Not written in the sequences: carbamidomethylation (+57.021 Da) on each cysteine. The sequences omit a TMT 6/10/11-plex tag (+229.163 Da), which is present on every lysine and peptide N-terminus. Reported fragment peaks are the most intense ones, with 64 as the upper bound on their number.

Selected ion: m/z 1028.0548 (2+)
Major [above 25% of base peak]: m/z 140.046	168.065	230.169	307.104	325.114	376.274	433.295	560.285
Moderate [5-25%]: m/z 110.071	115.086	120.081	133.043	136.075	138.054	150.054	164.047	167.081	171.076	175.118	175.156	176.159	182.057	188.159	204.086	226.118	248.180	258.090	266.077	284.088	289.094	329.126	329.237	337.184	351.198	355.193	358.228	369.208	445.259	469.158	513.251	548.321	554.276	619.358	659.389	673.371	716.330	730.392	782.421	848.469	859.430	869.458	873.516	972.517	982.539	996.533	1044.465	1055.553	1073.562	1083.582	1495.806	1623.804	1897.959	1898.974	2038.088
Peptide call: QSDIGELTISYADGK
Match confidence: high
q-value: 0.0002
Residues whose order the peaks leave open: none
Assigned peaks:
y2	433.295
tag ion	230.169
b3	560.285
y1	376.274
b1	358.228
b6	859.430
b7	972.517
y3	548.321
b4	673.371
y4	619.358
y6	869.458
b8	1073.562
imm(Y)	136.075
y7	982.539
y8	1083.582
b5	730.392
y5	782.421
b8-H2O	1055.553
b2	445.259
y12	1495.806

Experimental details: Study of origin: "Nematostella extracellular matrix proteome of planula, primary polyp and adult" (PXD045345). The sample was taken from Nematostella vectensis. Sample details: material: decellularized mesoglea (extracellular matrix). Enzyme: trypsin. The instrument used was Q Exactive.